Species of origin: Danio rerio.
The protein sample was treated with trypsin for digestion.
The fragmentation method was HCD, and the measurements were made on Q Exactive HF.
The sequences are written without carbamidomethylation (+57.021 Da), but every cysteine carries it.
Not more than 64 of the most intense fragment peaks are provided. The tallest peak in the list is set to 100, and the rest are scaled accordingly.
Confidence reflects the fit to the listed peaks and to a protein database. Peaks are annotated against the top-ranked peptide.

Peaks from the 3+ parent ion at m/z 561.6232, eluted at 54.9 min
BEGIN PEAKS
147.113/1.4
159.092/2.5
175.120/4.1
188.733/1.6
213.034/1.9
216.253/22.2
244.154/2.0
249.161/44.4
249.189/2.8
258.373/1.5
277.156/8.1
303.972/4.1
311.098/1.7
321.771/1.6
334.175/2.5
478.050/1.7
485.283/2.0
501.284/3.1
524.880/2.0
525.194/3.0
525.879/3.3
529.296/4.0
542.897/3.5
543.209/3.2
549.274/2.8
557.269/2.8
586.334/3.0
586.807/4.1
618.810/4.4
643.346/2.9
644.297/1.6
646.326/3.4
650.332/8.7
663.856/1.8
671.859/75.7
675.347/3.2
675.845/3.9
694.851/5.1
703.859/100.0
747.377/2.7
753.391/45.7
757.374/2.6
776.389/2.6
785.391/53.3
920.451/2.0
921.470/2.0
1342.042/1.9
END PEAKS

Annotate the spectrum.
175.120  y1
650.332  y5
618.810  y10(2+)
675.347  y11(2+)
703.859  y12(2+)
785.391  y13(2+)
277.156  b2
334.175  b3
920.451  b8
485.283  y4-CH4SO
586.334  y5-CH4SO
586.807  y10-CH4SO(2+)
643.346  y11-CH4SO(2+)
671.859  y12-CH4SO(2+)
694.851  y12-H2O(2+)
753.391  y13-CH4SO(2+)
776.389  y13-H2O(2+)
249.161  a2
675.845  y11(2+) 13C

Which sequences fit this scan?
- IYGIDRDSITQM(ox)VR (99%)

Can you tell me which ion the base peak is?
The signal at m/z 703.859 corresponds to y12(2+), namely the last 12 residues (GIDRDSITQMVR), charge 2+.